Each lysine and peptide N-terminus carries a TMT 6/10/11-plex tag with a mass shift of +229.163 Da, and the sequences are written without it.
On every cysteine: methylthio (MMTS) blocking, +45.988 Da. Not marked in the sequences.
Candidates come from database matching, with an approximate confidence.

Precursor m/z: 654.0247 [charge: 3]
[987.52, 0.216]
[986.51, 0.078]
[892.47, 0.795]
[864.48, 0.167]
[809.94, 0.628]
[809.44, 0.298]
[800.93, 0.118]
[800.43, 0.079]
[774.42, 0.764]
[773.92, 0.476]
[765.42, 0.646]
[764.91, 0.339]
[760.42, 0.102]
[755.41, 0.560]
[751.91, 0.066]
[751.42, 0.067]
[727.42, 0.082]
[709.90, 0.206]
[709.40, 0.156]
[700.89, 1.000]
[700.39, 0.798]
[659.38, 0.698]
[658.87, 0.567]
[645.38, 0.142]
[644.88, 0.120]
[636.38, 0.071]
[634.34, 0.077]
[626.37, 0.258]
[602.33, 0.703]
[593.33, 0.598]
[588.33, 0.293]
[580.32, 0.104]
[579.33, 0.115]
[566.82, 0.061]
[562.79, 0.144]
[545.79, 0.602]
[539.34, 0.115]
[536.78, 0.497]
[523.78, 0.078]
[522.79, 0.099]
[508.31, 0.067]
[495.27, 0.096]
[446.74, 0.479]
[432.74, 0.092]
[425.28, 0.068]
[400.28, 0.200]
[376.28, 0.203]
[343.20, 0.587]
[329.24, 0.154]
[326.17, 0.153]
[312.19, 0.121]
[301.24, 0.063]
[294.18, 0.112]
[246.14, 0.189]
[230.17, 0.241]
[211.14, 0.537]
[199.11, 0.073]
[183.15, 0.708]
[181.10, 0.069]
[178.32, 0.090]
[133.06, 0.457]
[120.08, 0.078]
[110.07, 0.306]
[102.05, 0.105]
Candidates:
- VAPEEHPTLLTEAPLN (0.99)
Mods: only the fixed ones
Calculated mass: 1959.0516 Da
Precursor mass error: +0.3 ppm
Share of listed intensity explained: 79%
Cleavages seen: 14 of 15
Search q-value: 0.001
Measured neutral mass: 1959.052 Da
Specificity: one end was not made by the enzyme
Matched peaks:
mz,ion
700.89,b11-18^2 13C
700.39,b11-18^2
892.47,b6
774.42,b12^2 13C
183.15,PL-28 internal
602.33,b9^2
659.38,b10^2 13C
545.79,b8^2
593.33,b9-18^2
343.20,y3
658.87,b10^2
755.41,b5
211.14,PL internal
536.78,b8-18^2
446.74,b6^2
773.92,b12^2
133.06,y1
764.91,b12-18^2
110.07,imm. H
809.44,b13^2
626.37,b4
230.17,cleaved tag
709.90,b11^2 13C
400.28,b2
246.14,y2
864.48,a6
709.40,b11^2
329.24,b1
326.17,y3-17
312.19,PTL internal
800.93,b13-18^2 13C
294.18,PTL-18 internal
102.05,imm. E
495.27,b7^2
727.42,a5
800.43,b13-18^2
199.11,PT internal
181.10,PT-18 internal
425.28,PTLL internal
301.24,a1

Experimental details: Origin (species): Mus musculus. Experimental condition: strain: C57BL/6J; material: quadriceps muscle; extract: TiO2 phosphopeptide enrichment (acetyl-lysine flow-through); sex: female; mixed groups: young, aged, aged + Corylin, pooled reference. enzyme=trypsin. The measurements were made on Orbitrap Fusion Lumos.